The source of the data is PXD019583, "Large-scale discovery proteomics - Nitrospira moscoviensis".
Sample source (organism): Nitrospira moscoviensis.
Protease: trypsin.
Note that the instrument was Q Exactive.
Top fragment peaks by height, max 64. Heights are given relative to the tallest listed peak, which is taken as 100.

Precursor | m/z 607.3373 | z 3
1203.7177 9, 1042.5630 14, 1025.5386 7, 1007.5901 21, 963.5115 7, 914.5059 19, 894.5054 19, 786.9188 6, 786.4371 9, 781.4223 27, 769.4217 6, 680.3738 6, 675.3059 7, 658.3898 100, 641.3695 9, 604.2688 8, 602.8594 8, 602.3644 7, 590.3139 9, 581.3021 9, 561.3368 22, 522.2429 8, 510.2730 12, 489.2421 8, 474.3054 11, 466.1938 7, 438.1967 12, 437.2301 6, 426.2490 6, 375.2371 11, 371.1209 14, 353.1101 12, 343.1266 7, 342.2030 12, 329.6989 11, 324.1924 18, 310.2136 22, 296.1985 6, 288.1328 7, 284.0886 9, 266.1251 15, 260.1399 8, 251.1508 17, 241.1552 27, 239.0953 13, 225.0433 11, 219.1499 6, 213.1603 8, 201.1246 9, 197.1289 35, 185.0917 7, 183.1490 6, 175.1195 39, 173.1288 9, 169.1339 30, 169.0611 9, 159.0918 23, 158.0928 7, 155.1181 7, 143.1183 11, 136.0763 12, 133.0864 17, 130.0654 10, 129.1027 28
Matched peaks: 175.12 = y1 +R, 375.24 = y3 +TV, 474.31 = y4 +V, 561.34 = y5 +S, 658.39 = y6 +P, 329.70 = y6²⁺, 914.51 = y9 +GAQ, 1042.56 = y10 +Q, 590.31 = y11²⁺ +H, 241.16 = b2 +(+27.99)-VL, 342.20 = b3 +T, 641.37 = b5 +WL, 963.51 = b8 +HQG, 158.09 = y1-NH3, 769.42 = y7-NH3, 1025.54 = y10-NH3, 781.42 = y14-H2O²⁺, 324.19 = b3-H2O, 510.27 = b4-H2O, 213.16 = a2, 173.13 = int. VT-CO, 185.09 = int. PS, 201.12 = int. VT, 251.15 = int. LH, 260.14 = int. TW-CO, 266.13 = int. HQ, 288.13 = int. TW, 437.23 = int. WLH, 159.09 = immonium W
Peptide matches:
1) (+27.99)-VLTWLHQGAQPSVTVR 90%
Elemental formula: C82H130N24O23
Error: +8.8 ppm
Cleavages seen: 11 of 15
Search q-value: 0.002
Protein: Small ribosomal subunit protein bS16 (rpsP, A0A0K2GGK0)
Species: Nitrospira moscoviensis
Precursor neutral mass: 1818.990 Da
Order not shown by the fragments: V1-L2, W4-L5, A9-Q10, T14-V15